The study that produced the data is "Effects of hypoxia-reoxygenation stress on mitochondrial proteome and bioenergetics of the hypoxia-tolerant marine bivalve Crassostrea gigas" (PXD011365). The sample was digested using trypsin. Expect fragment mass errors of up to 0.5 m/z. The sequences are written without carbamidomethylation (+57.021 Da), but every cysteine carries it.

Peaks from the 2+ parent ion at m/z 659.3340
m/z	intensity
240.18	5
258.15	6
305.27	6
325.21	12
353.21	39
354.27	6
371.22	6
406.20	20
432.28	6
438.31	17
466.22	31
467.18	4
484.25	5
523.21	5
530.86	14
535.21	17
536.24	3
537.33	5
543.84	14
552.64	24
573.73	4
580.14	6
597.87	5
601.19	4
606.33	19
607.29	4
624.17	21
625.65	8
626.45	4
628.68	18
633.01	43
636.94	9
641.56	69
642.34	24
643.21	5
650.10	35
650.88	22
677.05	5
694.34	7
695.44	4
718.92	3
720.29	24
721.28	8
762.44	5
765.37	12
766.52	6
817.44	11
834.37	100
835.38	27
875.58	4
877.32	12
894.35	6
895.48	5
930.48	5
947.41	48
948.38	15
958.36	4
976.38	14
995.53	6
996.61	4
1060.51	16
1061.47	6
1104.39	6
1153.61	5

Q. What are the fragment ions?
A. 305.27: y3 | 406.20: y4 | 535.21: y5 | 606.33: y6 | 720.29: y7 | 834.37: y8 | 947.41: y9 | 1060.51: y10 | 530.86: y10^2 | 258.15: b2 | 371.22: b3 | 484.25: b4 | 930.48: y9-NH3 | 240.18: b2-H2O | 353.21: b3-H2O | 466.22: b4-H2O | 694.34: b6-H2O | 765.37: b7-H2O | 894.35: b8-H2O | 995.53: b9-H2O | 1153.61: b11-H2O | 650.10: p-H2O^2 | 354.27: b3-H2O 13C | 536.24: y5 13C | 607.29: y6 13C | 695.44: b6-H2O 13C | 721.28: y7 13C | 766.52: b7-H2O 13C | 835.38: y8 13C | 948.38: y9 13C | 996.61: b9-H2O 13C | 1061.47: y10 13C

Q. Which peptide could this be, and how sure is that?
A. EQIINNAETGTK
Confidence: 0.99